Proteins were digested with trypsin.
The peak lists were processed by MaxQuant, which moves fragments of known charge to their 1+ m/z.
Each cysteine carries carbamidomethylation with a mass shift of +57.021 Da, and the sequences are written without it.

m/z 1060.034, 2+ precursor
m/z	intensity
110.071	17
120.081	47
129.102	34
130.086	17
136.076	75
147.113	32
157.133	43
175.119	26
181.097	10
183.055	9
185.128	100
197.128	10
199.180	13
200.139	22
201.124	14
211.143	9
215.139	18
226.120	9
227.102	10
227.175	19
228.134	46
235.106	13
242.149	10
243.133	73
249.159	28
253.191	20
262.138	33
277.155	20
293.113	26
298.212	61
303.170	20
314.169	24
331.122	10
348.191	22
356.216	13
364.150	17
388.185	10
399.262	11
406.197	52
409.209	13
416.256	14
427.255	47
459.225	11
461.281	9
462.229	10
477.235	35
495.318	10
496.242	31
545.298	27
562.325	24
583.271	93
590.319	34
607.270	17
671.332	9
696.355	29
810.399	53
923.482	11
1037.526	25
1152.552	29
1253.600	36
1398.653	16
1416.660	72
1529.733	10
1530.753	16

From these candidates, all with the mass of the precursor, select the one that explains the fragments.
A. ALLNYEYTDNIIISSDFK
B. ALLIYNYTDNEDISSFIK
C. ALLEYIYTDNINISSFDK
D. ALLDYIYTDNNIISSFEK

The answer is C.

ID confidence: 99%
Annotation:
120.081	immonium F
129.102	y1-H2O
130.086	y1-NH3
136.076	immonium Y
147.113	y1
157.133	a2
185.128	b2
199.180	int. LL-CO
200.139	int. NI-CO
201.124	int. IS
215.139	int. LE-CO
227.175	int. LL
228.134	int. NI
235.106	int. SF
243.133	int. LE
249.159	int. YI-CO
262.138	y2
277.155	int. YI
293.113	int. EY
298.212	b3
331.122	int. TDN
356.216	int. LLE
388.185	int. LEY-H2O
399.262	a4
406.197	int. LEY
409.209	y3
427.255	b4
496.242	y4
562.325	a5
583.271	y5
590.319	b5
696.355	y6
810.399	y7
923.482	y8
1037.526	y9
1152.552	y10
1253.600	y11
1398.653	y12-H2O
1416.660	y12
1529.733	y13
1530.753	y13+i